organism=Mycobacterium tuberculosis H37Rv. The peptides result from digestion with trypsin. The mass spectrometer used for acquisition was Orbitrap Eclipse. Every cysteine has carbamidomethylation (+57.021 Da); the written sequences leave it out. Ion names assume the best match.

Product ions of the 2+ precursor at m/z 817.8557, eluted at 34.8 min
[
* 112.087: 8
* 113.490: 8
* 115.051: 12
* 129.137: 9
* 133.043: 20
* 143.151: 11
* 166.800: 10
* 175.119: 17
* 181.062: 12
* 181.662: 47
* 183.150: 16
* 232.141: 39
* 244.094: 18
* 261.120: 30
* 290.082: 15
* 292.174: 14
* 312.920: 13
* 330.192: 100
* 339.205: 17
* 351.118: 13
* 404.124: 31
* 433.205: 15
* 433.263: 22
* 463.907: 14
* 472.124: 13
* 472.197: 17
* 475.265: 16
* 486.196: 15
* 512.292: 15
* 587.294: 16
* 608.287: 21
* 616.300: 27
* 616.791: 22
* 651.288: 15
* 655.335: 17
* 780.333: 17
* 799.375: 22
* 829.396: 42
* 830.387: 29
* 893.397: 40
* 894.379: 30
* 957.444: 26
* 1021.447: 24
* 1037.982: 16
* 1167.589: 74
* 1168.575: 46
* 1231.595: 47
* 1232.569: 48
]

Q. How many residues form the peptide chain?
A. 15 residues.

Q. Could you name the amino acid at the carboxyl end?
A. Arginine (R).

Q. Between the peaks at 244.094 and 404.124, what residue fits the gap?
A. Measured gap 160.030 versus residue mass 160.031: a match to cysteine (C) with carbamidomethylation.

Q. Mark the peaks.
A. [(175.119, "y1"), (232.141, "y2"), (651.288, "y6"), (893.397, "y8"), (1021.447, "y9"), (1231.595, "y11"), (616.300, "y11 2+"), (115.051, "b2"), (244.094, "b3"), (404.124, "b4"), (587.294, "y6-CH4SO"), (829.396, "y8-CH4SO"), (1167.589, "y11-CH4SO"), (780.333, "y14-H2O 2+"), (339.205, "internal PLQ"), (112.087, "imm. R-NH3"), (133.043, "imm. C(cam)")]

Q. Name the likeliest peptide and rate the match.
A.
- GGECPLQNQAM(ox)SNGR	99%

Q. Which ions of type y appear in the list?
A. y1, y2, y6, y8, y9 and y11.

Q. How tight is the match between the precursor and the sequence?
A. From the calculated m/z, 817.8541, an error of +1.9 ppm follows.